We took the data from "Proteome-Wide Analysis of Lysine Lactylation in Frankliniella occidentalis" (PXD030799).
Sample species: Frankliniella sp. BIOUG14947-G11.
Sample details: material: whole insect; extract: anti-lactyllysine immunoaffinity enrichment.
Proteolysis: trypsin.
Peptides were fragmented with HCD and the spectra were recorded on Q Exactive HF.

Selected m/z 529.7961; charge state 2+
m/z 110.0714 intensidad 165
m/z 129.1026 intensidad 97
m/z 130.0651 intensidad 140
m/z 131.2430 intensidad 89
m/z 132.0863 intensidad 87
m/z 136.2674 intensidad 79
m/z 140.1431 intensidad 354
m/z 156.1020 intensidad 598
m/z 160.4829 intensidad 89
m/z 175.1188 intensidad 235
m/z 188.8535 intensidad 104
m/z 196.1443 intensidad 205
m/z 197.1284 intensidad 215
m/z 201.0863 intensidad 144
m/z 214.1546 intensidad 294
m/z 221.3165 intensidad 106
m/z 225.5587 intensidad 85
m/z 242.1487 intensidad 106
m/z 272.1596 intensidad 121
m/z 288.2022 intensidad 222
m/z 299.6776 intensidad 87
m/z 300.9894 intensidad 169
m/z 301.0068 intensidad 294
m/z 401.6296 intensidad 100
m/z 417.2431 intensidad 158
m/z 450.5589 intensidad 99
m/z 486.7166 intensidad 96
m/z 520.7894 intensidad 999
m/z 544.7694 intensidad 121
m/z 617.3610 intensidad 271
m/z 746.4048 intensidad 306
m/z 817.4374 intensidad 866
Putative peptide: QIAEK(lac)ELR
Certainty: strong, 90%
Modifications: lactylation on K5 | Molecular formula: C45H79N13O16 | Precursor error: +0.8 ppm | Order taken from the database: Q1-I2
Peak annotations: y1 (175.12), y2 (288.20), y3 (417.24), y4 (617.36), y5 (746.40), y6 (817.44), b2 (242.15), a2 (214.15), precursor-18^2 (520.79), internal AE (201.09)